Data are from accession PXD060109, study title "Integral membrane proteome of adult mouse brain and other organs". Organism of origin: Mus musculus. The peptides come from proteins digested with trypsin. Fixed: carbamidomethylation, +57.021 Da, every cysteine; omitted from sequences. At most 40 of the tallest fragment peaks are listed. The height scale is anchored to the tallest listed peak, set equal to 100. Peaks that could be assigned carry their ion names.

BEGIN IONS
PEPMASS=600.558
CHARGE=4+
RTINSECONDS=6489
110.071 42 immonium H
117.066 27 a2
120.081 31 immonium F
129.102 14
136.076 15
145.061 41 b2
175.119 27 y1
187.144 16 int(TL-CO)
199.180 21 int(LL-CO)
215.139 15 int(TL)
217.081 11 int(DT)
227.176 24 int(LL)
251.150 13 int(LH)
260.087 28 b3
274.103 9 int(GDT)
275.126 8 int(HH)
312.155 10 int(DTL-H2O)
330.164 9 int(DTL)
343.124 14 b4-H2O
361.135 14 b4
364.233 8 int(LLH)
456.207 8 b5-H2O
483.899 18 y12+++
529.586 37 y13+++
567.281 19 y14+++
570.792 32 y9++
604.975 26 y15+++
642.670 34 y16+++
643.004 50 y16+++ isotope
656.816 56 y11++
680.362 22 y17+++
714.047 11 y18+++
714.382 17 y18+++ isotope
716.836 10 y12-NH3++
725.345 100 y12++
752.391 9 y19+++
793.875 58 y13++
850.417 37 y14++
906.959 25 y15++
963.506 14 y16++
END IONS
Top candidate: SGDTLLLLHHGDFSAEEVFRR
Est. probability: 99%
Mods: none; Explained intensity: 97%; Bonds covered: 11 of 20; Residues the ladder does not order: S1-G2, G11-D12, F13-R20